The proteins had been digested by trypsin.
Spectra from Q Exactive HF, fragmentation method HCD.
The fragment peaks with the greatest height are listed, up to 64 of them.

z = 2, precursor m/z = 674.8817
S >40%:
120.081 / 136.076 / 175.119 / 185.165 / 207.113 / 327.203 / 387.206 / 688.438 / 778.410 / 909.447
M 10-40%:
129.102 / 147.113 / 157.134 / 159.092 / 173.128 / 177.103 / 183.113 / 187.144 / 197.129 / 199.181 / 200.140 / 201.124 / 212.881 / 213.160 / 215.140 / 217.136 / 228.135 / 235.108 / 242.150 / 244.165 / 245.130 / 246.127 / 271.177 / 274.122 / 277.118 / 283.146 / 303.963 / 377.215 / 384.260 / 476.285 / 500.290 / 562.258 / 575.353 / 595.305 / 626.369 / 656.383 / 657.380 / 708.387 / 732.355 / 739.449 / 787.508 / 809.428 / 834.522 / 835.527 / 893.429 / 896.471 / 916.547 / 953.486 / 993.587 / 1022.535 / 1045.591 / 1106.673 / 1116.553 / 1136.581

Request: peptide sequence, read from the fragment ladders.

At charge 2+, a precursor m/z of 674.8817 gives a neutral mass of 1347.749 Da.

The y series is read from the C-terminus and starts from water plus a proton (19.018):
y1 175.119: +156.101 = R
y3 377.215: +202.096 = a gap that may be A + M, or T + T (this step gives no order)
y4 476.285: +99.070 = V
y5 575.353: +99.068 = V
y6 688.438: +113.085 = L/I
y7 787.508: +99.070 = V
y8 916.547: +129.039 = E
y9 1045.591: +129.044 = E
MH+ - last y ion: 303.17 = a gap that may be F + R (this step gives no order)

Sequence with mass gaps: <gap 303.17>EEVLVV<gap 202.096>R. Leu and Ile weigh the same, so both are written L.

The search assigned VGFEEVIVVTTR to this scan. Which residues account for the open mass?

VGF accounts for the 303.17 gap (calc. 303.158).
TT accounts for the 202.096 gap (calc. 202.095).
Total: 1347.740 Da calculated, 1347.749 Da from the precursor.

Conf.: confident, 99%
Peak identities:
ion	m/z
imm. F	120.081
a2	129.102
y1	175.119
y3	377.215
y4	476.285
b5	562.258
y5	575.353
y6	688.438
y7	787.508
y8	916.547
y9	1045.591
Probable second peptide in the scan: SFYGSTLFLC(cam)R [z=2] - b2 235.108, y4 595.305, y5 708.387, y7 896.471, y8 953.486, y9 1116.553